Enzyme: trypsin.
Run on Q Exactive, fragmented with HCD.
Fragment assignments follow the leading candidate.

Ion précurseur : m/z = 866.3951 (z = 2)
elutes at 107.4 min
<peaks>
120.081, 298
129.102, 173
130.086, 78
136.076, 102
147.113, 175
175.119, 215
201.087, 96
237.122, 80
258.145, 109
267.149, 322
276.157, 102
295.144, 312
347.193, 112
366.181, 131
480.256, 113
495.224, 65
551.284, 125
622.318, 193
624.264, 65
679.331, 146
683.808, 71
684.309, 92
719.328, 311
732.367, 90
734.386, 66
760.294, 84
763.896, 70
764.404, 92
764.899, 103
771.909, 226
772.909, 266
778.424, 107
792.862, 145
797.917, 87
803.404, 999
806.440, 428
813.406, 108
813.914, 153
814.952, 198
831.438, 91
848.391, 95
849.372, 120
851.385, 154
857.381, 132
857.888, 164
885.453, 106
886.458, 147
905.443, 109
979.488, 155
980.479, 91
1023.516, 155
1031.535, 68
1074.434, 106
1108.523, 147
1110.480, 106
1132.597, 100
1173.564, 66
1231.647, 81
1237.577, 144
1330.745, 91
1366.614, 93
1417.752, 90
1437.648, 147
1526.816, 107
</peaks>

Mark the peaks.
Imm-F: 120.081
y1-18: 129.102
y1-17: 130.086
y1: 147.113
int AE: 201.087
y2-18: 258.145
a2: 267.149
y2: 276.157
b2: 295.144
y3: 347.193
b3: 366.181
b4: 495.224
y5: 551.284
y6: 622.318
b5: 624.264
y12^2+: 683.808
y12^2+ 13C: 684.309
y13^2+: 719.328
y14^2+: 792.862
y8: 851.385
precursor-18^2+: 857.381
precursor-17^2+: 857.888
y9: 979.488
y10: 1108.523
b9: 1110.480
y11: 1237.577
y12: 1366.614
y13: 1437.648

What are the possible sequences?
FFAEEEKNDAGFAEK
Confidence: 99%
Lower-ranked matches: nothing close

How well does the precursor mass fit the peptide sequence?
Against the calculated m/z of 866.3967, the error is -1.8 ppm.